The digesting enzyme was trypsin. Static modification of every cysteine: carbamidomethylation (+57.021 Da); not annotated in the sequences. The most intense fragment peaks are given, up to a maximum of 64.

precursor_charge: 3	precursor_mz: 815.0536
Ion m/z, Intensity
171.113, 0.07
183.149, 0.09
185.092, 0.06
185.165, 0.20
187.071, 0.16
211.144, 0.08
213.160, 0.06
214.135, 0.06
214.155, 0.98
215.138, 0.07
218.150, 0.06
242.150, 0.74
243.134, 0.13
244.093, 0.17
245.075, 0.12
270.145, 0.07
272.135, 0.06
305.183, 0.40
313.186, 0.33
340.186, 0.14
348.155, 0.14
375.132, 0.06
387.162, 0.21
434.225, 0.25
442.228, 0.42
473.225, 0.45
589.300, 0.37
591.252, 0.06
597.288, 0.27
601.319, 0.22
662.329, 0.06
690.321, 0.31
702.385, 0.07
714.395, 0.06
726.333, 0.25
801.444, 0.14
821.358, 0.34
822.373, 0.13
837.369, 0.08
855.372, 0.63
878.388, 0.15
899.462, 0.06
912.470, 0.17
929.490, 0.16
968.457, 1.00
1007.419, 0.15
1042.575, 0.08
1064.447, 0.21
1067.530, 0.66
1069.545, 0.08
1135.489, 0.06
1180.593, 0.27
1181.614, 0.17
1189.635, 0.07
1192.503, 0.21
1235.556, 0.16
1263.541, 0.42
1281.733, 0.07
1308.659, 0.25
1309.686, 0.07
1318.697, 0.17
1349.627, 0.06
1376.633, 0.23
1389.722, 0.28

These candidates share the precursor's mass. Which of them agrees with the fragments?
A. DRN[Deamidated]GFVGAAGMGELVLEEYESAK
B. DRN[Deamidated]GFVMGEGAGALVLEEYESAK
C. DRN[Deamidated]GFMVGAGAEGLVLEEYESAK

B.

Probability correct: 0.98
Fragment annotation: LV-CO internal = 185.17, GE internal = 187.07, LV internal = 213.16, LE-CO internal = 215.14, y(2) = 218.15, GAL internal = 242.15, LE internal = 243.13, GEG internal = 244.09, b(2) = 272.14, y(3) = 305.18, AGAL internal = 313.19, MGEG internal = 375.13, b(3) = 387.16, y(4) = 434.23, b(5) = 591.25, y(5) = 597.29, a(6) = 662.33, b(6) = 690.32, y(6) = 726.33, b(7) = 821.36, y(7)-H2O = 837.37, y(7) = 855.37, b(8) = 878.39, y(8) = 968.46, b(9) = 1007.42, b(10) = 1064.45, y(9) = 1067.53, b(11) = 1135.49, y(10) = 1180.59, b(12) = 1192.50, b(13) = 1263.54, y(12) = 1308.66, b(14) = 1376.63